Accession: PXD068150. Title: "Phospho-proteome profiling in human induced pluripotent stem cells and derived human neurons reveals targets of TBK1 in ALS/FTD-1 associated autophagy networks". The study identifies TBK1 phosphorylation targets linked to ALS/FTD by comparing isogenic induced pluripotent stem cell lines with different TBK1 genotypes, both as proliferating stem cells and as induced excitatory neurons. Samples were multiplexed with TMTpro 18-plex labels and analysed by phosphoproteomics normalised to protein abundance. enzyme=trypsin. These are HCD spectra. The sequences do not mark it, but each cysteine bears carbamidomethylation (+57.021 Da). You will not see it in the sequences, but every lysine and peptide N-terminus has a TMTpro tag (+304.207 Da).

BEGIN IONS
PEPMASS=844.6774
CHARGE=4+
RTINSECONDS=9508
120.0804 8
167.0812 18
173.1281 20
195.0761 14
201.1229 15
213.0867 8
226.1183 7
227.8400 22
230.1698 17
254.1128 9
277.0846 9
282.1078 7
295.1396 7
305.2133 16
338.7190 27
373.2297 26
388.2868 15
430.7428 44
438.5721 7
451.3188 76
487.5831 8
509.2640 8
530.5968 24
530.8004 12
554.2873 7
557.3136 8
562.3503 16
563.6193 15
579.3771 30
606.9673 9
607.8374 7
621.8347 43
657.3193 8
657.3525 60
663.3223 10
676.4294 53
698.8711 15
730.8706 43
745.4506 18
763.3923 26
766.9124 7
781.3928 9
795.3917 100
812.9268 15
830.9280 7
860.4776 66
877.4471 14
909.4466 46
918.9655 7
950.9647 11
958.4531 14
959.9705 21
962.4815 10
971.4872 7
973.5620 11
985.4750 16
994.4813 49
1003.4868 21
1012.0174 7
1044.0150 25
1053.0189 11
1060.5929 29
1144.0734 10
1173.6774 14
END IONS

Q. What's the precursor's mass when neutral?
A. (m/z − 1.00728) × 4 = 3374.680 Da.

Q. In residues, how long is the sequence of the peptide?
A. The peptide has 21 residues.

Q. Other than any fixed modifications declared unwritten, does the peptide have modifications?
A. Yes; oxidation on M7 and phosphorylation on S18.

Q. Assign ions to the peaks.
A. {"451.3188": "y1 +K", "579.3771": "y2 +Q", "676.4294": "y3 +P", "338.7190": "y3^2+", "958.4531": "y5 +DS(+79.97)", "557.3136": "b4^2+", "621.8347": "b5^2+ +E", "657.3525": "b6^2+ +A", "730.8706": "b7^2+ +M(+15.99)", "795.3917": "b8^2+ +E", "909.4466": "b10^2+ +VE", "959.9705": "b11^2+ +T", "1003.4868": "b12^2+ +S", "1053.0189": "b13^2+ +V", "562.3503": "y2-17", "745.4506": "y4-98", "373.2297": "y4-98^2+", "860.4776": "y5-98", "430.7428": "y5-98^2+", "973.5620": "y6-98", "1060.5929": "y7-98", "530.8004": "y7-98^2+", "1173.6774": "y8-98", "950.9647": "b11-18^2+", "994.4813": "b12-18^2+", "1044.0150": "b13-18^2+", "1144.0734": "b15-18^2+", "173.1281": "int. IS-28", "201.1229": "int. IS", "226.1183": "int. PQ", "277.0846": "int. M(+15.99)E", "305.2133": "cleaved tag"}

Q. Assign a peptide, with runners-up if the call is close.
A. KECSEAM(+15.99)EVETSVISIDS(+79.97)PQK
Assignment confidence: almost certain
Also possible: n/a

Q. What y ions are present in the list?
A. y1, y2, y3 and y5.

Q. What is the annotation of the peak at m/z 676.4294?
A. The peak at m/z 676.4294 is y3: the last 3 residues (PQK), charge 1+.

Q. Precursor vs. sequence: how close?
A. The theoretical m/z is 844.6775, which gives an error of -0.1 ppm.